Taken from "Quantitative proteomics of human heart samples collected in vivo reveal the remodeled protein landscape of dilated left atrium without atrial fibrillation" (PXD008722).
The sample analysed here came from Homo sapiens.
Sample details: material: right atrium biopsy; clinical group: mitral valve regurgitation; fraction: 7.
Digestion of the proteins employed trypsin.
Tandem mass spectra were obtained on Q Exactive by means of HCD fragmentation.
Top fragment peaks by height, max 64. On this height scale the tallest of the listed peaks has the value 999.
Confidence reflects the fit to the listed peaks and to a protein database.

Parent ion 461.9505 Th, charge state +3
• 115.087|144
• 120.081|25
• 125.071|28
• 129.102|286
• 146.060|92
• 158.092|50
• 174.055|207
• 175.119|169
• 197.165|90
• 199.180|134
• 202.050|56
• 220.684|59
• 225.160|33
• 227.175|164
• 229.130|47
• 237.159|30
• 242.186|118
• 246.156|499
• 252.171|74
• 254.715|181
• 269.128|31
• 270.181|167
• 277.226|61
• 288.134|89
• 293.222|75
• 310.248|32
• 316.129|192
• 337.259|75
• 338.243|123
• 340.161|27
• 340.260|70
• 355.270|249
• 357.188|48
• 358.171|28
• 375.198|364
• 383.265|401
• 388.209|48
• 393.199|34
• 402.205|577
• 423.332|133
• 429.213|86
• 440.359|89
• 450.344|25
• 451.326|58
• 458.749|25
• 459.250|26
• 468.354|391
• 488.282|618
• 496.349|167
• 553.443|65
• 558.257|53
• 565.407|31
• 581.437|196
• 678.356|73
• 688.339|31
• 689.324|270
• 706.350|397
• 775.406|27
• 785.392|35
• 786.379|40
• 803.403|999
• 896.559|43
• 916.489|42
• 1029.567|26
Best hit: LKLLLPW[Dioxidation]LEAR, good, 90%
Precursor mass error: +0.8 ppm; Bond coverage: 9 of 10; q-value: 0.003; Taxon: Homo sapiens; Neutral mass: 1382.830 Da
Assigned peaks: 803.40 is y6 | 488.28 is y4 | 402.21 is y6(2+) | 246.16 is y2 | 706.35 is y5 | 468.35 is b4 | 375.20 is y3 | 689.32 is y5-17 | 355.27 is b3 | 581.44 is b5 | 316.13 is int. PW[Dioxidation] | 175.12 is y1 | 227.18 is int. LL | 199.18 is int. LL-28 | 338.24 is b3-17 | 242.19 is b2 | 440.36 is a4 | 288.13 is int. PW[Dioxidation]-28 | 429.21 is int. LPW[Dioxidation] | 337.26 is b3-18 | 340.26 is int. LLL | 553.44 is a5 | 451.33 is b4-17 | 558.26 is int. PW[Dioxidation]LE | 158.09 is y1-17 | 357.19 is y3-18 | 229.13 is y2-17 | 896.56 is b7 | 916.49 is y7 | 786.38 is y6-17 | 785.39 is y6-18 | 393.20 is y6-18(2+) | 225.16 is b2-17 | 688.34 is y5-18 | 358.17 is y3-17 | 1029.57 is y8 | 459.25 is y7(2+) isotope | 458.75 is y7(2+) | 450.34 is b4-18